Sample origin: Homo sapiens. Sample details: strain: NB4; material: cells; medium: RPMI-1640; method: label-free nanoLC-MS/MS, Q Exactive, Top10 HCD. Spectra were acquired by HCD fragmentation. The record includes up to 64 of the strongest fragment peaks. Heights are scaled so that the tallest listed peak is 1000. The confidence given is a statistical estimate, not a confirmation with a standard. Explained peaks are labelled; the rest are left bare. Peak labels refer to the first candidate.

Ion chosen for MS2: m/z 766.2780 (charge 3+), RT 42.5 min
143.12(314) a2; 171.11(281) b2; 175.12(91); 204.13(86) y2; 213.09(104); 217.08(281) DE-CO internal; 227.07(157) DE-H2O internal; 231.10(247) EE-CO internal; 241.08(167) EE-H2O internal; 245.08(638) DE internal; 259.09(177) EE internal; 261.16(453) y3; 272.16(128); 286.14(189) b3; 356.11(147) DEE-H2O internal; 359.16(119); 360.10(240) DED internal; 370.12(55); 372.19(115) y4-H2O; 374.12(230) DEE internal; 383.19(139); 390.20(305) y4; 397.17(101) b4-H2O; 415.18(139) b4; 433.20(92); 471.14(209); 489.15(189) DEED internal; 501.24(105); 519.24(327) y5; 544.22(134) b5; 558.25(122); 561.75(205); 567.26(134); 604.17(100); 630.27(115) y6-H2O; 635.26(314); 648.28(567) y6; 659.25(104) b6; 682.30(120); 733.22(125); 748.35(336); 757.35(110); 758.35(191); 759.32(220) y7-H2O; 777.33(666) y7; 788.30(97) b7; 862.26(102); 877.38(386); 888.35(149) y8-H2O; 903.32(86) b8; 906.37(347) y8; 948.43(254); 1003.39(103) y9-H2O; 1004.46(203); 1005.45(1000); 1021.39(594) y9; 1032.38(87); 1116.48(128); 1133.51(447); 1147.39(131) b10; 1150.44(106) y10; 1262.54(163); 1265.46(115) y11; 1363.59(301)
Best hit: GLDEEDEDEDEDEEEEEGGK
Chance of being right: 99%
Mods: none
Precursor error: -1.1 ppm
Share of listed intensity explained: 59%
Taxon: Homo sapiens